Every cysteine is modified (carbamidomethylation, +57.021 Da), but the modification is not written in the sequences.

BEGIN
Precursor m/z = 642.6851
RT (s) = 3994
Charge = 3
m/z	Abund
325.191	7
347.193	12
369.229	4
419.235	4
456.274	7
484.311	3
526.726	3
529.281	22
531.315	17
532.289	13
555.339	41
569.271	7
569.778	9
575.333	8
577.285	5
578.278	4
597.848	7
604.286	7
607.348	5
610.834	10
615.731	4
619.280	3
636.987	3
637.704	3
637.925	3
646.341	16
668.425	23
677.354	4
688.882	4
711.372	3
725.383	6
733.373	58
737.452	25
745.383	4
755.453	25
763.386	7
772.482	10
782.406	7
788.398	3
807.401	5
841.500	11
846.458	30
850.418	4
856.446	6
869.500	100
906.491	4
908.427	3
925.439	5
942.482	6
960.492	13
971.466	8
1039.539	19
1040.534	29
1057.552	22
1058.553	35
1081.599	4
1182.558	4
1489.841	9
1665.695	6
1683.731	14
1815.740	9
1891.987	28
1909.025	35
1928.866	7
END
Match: RWLVLSNPNLSDAIAEK - 0.99
Mods: none | Molecular formula: C86H140N24O26 | Theoretical neutral mass: 1925.0371 Da | Backbone bonds with an ion: 11 of 16 | Measured neutral mass: 1925.033 Da | Residues whose order the peaks leave open: R1-L3, A13-I14, A15-K17
Peak labels: 347.193 -> y3, 531.315 -> y5, 646.341 -> y6, 733.373 -> y7, 846.458 -> y8, 960.492 -> y9, 1057.552 -> y10, 529.281 -> y10^2, 456.274 -> b3, 555.339 -> b4, 668.425 -> b5, 755.453 -> b6, 869.500 -> b7, 942.482 -> y9-H2O, 1039.539 -> y10-H2O, 1040.534 -> y10-NH3, 677.354 -> y13-H2O^2, 737.452 -> b6-H2O, 369.229 -> b6-H2O^2, 532.289 -> b9-NH3^2, 725.383 -> b13-NH3^2, 841.500 -> a7

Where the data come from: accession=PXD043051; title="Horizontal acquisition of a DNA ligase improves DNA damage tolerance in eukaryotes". The sample comes from Adineta vaga. Protein digestion was performed with trypsin. Spectra were acquired on timsTOF Pro.